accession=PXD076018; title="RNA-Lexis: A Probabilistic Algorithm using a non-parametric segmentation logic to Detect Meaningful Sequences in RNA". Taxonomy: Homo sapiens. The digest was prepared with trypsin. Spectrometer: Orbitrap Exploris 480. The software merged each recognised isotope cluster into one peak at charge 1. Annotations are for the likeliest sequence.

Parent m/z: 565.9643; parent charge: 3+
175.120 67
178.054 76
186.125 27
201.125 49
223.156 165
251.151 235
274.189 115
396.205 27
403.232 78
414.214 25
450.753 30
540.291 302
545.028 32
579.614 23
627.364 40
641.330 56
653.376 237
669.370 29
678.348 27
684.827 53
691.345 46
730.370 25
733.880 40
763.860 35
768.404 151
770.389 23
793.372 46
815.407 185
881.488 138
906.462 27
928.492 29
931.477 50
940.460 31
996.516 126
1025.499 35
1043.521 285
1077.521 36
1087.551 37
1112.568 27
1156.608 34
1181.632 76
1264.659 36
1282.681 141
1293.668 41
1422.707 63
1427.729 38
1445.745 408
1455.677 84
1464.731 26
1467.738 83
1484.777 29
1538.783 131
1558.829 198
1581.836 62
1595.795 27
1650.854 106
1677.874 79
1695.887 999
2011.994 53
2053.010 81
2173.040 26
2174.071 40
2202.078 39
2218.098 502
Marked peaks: {"y1 +R": 175.120, "y2 +V": 274.189, "y3 +E": 403.232, "y4 +H": 540.291, "y5 +I": 653.376, "y6 +D": 768.404, "y7 +I": 881.488, "y8 +D": 996.516, "y9 +K(cam)": 1181.632, "y10 +T": 1282.681, "y11 +Y": 1445.745, "y12 +L": 1558.829, "b2 +HL": 251.151, "b3 +Y": 414.214, "b6 +TK(cam)D": 815.407, "b7 +I": 928.492, "b8 +D": 1043.521, "b9 +I": 1156.608, "b10 +H": 1293.668, "b11 +E": 1422.707, "y10-H2O": 1264.659, "y11-H2O": 1427.729, "b3-H2O": 396.205, "a2": 223.156, "parent": 1695.887}
Best hit: HLYTK(cam)DIDIHEVR (probable)
Theoretical neutral mass: 1694.8740 Da
Cleavages seen: 12 of 12
Protein: Heterogeneous nuclear ribonucleoprotein U (HNRNPU, Q00839)
Residues: 348-360
Neutral mass: 1694.871 Da
Order taken from the database: none